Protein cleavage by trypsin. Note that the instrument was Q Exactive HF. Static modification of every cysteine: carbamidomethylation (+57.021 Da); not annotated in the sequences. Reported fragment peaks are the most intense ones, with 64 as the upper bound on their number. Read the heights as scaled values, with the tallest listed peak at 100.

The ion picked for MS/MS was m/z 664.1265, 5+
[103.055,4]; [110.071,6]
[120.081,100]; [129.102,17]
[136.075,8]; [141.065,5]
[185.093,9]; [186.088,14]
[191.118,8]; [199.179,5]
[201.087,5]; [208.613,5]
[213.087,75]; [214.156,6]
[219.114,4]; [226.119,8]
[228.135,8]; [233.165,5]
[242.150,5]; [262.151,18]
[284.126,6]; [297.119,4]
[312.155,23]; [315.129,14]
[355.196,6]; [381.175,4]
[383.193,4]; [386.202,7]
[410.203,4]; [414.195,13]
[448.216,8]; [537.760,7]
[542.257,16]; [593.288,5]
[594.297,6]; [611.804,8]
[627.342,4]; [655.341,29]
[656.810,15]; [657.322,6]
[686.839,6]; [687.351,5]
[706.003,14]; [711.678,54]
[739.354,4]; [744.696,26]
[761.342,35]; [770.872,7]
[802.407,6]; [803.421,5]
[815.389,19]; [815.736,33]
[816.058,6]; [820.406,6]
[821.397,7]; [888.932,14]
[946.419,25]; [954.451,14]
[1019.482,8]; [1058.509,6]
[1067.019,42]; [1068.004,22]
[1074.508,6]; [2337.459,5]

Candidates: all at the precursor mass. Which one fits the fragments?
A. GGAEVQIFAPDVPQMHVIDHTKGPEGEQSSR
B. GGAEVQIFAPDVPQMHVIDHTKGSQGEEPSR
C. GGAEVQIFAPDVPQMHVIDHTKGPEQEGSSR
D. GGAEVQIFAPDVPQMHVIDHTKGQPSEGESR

Answer D: GGAEVQIFAPDVPQMHVIDHTKGQPSEGESR.

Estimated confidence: 99%
Annotated peaks: 110.071 -> immonium H; 120.081 -> immonium F; 185.093 -> internal PS; 186.088 -> b3; 191.118 -> internal FA-CO; 201.087 -> internal AE; 213.087 -> internal PD; 214.156 -> internal QI-CO; 219.114 -> internal FA; 226.119 -> internal PQ; 228.135 -> internal VQ; 242.150 -> internal QI; 262.151 -> y2; 284.126 -> internal APD; 297.119 -> b4-H2O; 312.155 -> internal PDV; 315.129 -> b4; 381.175 -> y7^2+; 383.193 -> internal APDV; 386.202 -> a5; 414.195 -> b5; 448.216 -> y4; 537.760 -> y10^2+; 542.257 -> b6; 593.288 -> internal PQMHV; 627.342 -> a7; 655.341 -> b7; 656.810 -> y12^2+; 711.678 -> y19^3+; 744.696 -> y20^3+; 761.342 -> y7; 770.872 -> y14^2+; 802.407 -> b8; 815.389 -> y22^3+; 820.406 -> y15^2+; 888.932 -> b17^2+; 946.419 -> y9; 954.451 -> y17^2+; 1058.509 -> y19-NH3^2+; 1067.019 -> y19^2+; 1074.508 -> y10